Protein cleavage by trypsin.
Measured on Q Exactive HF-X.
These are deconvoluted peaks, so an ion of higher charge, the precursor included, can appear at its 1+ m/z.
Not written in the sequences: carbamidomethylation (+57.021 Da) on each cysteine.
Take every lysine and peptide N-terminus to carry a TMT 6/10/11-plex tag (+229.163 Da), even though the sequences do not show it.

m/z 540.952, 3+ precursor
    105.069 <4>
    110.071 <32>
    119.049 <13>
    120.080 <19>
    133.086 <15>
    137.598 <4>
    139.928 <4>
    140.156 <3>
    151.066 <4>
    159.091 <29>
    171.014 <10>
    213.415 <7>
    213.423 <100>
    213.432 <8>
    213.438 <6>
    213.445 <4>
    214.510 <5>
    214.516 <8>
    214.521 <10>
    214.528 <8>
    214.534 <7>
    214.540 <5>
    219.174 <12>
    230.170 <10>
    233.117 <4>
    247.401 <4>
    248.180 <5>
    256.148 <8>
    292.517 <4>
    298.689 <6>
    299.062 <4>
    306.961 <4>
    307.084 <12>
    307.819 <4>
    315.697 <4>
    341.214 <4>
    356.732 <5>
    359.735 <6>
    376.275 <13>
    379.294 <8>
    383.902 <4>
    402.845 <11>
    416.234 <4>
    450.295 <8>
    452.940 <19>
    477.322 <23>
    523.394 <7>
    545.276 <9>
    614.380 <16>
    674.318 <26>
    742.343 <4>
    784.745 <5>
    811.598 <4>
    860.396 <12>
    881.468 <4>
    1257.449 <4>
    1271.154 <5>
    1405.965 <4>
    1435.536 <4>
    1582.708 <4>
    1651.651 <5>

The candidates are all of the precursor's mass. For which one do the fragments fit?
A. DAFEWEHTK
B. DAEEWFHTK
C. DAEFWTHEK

B, peptide DAEEWFHTK. Matched fragment ions of the b and y series: 4 for A, 7 for B and 3 for C.

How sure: secure
Ion assignments: y1 at 376.275, y2 at 477.322, y3 at 614.380, b2 at 416.234, b3 at 545.276, b4 at 674.318, b5 at 860.396, y3-H2O++ at 298.689, immonium H at 110.071, immonium F at 120.080, immonium W at 159.091, tag ion at 230.170